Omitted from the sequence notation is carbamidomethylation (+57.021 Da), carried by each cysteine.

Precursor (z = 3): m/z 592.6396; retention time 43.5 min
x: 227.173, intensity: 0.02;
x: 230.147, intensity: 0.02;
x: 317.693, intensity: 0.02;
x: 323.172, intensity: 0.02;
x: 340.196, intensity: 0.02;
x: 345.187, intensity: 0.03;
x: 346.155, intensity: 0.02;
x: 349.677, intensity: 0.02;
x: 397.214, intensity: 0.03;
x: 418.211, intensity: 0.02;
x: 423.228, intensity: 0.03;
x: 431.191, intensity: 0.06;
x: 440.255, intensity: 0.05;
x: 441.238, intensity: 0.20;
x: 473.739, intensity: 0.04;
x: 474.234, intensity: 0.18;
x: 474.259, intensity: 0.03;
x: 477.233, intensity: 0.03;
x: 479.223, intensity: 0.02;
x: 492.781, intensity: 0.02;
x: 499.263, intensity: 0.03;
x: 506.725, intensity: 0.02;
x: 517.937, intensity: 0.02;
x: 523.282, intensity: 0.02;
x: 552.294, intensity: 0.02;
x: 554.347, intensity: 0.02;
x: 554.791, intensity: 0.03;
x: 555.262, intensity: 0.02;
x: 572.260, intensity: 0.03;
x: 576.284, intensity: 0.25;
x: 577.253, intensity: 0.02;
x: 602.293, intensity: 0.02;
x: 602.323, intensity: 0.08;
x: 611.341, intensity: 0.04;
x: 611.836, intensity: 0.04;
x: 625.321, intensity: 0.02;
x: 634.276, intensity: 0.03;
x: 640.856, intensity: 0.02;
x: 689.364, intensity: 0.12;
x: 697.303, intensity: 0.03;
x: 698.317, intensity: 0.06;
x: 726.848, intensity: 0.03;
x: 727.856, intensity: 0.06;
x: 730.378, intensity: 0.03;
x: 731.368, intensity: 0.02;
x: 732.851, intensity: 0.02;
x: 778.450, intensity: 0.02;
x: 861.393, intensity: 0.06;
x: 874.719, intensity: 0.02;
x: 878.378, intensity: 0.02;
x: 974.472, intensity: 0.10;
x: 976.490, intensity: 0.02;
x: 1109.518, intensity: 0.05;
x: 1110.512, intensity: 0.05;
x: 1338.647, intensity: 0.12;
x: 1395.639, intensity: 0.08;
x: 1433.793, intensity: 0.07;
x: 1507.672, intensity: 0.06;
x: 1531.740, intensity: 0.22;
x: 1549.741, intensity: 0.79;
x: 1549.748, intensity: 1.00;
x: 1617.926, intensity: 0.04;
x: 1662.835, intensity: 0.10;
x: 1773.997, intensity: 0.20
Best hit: ILPNKTPCYITGWGR - confident
Modifications: only the fixed ones
Monoisotopic mass: 1774.9189 Da
Error: -12.3 ppm
Cleavages seen: 8 of 14
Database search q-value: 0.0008
Protein: Chymotrypsin-like elastase family member 3A (CELA3A, P09093)
Position in protein: 150-164
Observed mass: 1774.897 Da
Residues whose order the peaks leave open: K5-T6, C8-Y9, T11-R15
Peak labels:
x: 227.173, intensity: 0.02, annotation: b2;
x: 230.147, intensity: 0.02, annotation: ?;
x: 317.693, intensity: 0.02, annotation: ?;
x: 323.172, intensity: 0.02, annotation: ?;
x: 340.196, intensity: 0.02, annotation: internal PNK;
x: 345.187, intensity: 0.03, annotation: y6 2+;
x: 346.155, intensity: 0.02, annotation: ?;
x: 349.677, intensity: 0.02, annotation: ?;
x: 397.214, intensity: 0.03, annotation: ?;
x: 418.211, intensity: 0.02, annotation: y7-NH3 2+;
x: 423.228, intensity: 0.03, annotation: ?;
x: 431.191, intensity: 0.06, annotation: ?;
x: 440.255, intensity: 0.05, annotation: ?;
x: 441.238, intensity: 0.20, annotation: ?;
x: 473.739, intensity: 0.04, annotation: ?;
x: 474.234, intensity: 0.18, annotation: ?;
x: 474.259, intensity: 0.03, annotation: ?;
x: 477.233, intensity: 0.03, annotation: ?;
x: 479.223, intensity: 0.02, annotation: ?;
x: 492.781, intensity: 0.02, annotation: ?;
x: 499.263, intensity: 0.03, annotation: ?;
x: 506.725, intensity: 0.02, annotation: y8 2+;
x: 517.937, intensity: 0.02, annotation: ?;
x: 523.282, intensity: 0.02, annotation: ?;
x: 552.294, intensity: 0.02, annotation: ?;
x: 554.347, intensity: 0.02, annotation: ?;
x: 554.791, intensity: 0.03, annotation: ?;
x: 555.262, intensity: 0.02, annotation: y9 2+;
x: 572.260, intensity: 0.03, annotation: ?;
x: 576.284, intensity: 0.25, annotation: y5;
x: 577.253, intensity: 0.02, annotation: ?;
x: 602.293, intensity: 0.02, annotation: ?;
x: 602.323, intensity: 0.08, annotation: ?;
x: 611.341, intensity: 0.04, annotation: ?;
x: 611.836, intensity: 0.04, annotation: ?;
x: 625.321, intensity: 0.02, annotation: ?;
x: 634.276, intensity: 0.03, annotation: ?;
x: 640.856, intensity: 0.02, annotation: ?;
x: 689.364, intensity: 0.12, annotation: y6;
x: 697.303, intensity: 0.03, annotation: ?;
x: 698.317, intensity: 0.06, annotation: ?;
x: 726.848, intensity: 0.03, annotation: y12 2+;
x: 727.856, intensity: 0.06, annotation: ?;
x: 730.378, intensity: 0.03, annotation: ?;
x: 731.368, intensity: 0.02, annotation: ?;
x: 732.851, intensity: 0.02, annotation: ?;
x: 778.450, intensity: 0.02, annotation: ?;
x: 861.393, intensity: 0.06, annotation: ?;
x: 874.719, intensity: 0.02, annotation: ?;
x: 878.378, intensity: 0.02, annotation: ?;
x: 974.472, intensity: 0.10, annotation: ?;
x: 976.490, intensity: 0.02, annotation: ?;
x: 1109.518, intensity: 0.05, annotation: y9;
x: 1110.512, intensity: 0.05, annotation: y9 13C;
x: 1338.647, intensity: 0.12, annotation: y11;
x: 1395.639, intensity: 0.08, annotation: ?;
x: 1433.793, intensity: 0.07, annotation: ?;
x: 1507.672, intensity: 0.06, annotation: ?;
x: 1531.740, intensity: 0.22, annotation: y13-H2O;
x: 1549.741, intensity: 0.79, annotation: ?;
x: 1549.748, intensity: 1.00, annotation: y13;
x: 1617.926, intensity: 0.04, annotation: ?;
x: 1662.835, intensity: 0.10, annotation: y14;
x: 1773.997, intensity: 0.20, annotation: ?

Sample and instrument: Proteolytic enzyme: trypsin.